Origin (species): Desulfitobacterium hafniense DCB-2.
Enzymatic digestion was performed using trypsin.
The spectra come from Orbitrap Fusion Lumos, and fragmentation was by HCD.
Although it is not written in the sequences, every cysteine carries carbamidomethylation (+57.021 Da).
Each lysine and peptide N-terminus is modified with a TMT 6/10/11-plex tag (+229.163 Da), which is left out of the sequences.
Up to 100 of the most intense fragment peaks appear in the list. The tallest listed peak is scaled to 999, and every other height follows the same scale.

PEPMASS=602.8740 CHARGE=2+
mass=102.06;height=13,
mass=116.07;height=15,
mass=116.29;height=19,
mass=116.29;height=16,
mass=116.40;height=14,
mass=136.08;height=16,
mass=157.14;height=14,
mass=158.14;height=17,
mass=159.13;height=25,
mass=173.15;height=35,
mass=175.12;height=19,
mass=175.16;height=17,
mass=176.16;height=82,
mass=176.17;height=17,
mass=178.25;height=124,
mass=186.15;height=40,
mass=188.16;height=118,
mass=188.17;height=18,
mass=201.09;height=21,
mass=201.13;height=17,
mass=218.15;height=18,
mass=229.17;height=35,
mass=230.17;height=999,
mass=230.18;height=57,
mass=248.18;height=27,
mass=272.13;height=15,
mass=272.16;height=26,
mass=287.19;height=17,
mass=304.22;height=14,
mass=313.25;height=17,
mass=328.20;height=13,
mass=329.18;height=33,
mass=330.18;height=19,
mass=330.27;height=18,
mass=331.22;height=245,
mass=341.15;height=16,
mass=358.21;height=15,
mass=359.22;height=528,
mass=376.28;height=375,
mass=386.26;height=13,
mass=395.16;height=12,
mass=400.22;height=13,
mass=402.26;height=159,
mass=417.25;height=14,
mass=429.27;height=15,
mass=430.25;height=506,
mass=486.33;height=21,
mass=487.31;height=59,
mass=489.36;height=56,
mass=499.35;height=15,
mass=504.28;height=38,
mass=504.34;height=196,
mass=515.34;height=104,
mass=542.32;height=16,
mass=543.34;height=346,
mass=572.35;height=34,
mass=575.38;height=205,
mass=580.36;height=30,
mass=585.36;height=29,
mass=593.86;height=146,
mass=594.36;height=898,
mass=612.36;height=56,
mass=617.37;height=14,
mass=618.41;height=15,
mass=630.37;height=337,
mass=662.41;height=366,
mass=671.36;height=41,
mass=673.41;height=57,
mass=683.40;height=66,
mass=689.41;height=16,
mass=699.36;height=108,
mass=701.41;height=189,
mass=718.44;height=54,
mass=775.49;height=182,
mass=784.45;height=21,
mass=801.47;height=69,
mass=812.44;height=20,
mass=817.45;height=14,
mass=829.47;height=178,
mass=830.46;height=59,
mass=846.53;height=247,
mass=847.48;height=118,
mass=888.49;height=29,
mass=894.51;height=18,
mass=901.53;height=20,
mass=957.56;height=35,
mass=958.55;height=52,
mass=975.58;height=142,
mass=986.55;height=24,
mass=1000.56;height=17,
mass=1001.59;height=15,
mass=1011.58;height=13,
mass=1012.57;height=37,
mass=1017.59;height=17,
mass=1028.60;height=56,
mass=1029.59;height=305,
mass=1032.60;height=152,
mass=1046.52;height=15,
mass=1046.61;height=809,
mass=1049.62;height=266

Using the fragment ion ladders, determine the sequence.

The neutral mass is 1203.733 Da for the 2+ precursor at m/z 602.8740.

y ions, from the C-terminus, starting at water plus a proton (19.018):
y1 376.28: +357.26 = K(+229.16)
y2 504.34: +128.06 = Q
y3 575.38: +71.04 = A
y4 662.41: +87.03 = S
y5 775.49: +113.08 = L/I
y6 846.53: +71.04 = A
Last y ion to whole peptide (MH+): 358.21 = E with the terminal +229.16

Start at 1.007 (a proton) and follow the b series from the N-terminus:
b1 359.22: +358.21 = E with the terminal +229.16
b2 430.25: +71.03 = A
b3 543.34: +113.09 = L/I
b4 630.37: +87.03 = S
b5 701.41: +71.04 = A
b6 829.47: +128.06 = Q
From the last b ion to the whole peptide (MH+, less water): 357.26 = K(+229.16)

Match: EALSAQK, calculated mass 1203.723 Da. The ladders do not distinguish L from I.

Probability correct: 99%
Fragment annotation: 376.28 y1+ +K | 504.34 y2+ +Q | 575.38 y3+ +A | 662.41 y4+ +S | 775.49 y5+ +L | 846.53 y6+ +A | 359.22 b1+ +E | 430.25 b2+ +A | 543.34 b3+ +L | 630.37 b4+ +S | 701.41 b5+ +A | 829.47 b6+ +Q | 486.33 y2-H2O+ | 487.31 y2-NH3+ | 612.36 b4-H2O+ | 683.40 b5-H2O+ | 812.44 b6-NH3+ | 331.22 a1+ | 402.26 a2+ | 515.34 a3+ | 673.41 a5+ | 801.47 a6+ | 594.36 p-NH3++ | 201.13 int. LS | 272.16 int. ALS | 400.22 int. LSAQ | 102.06 immonium E | 230.17 intact tag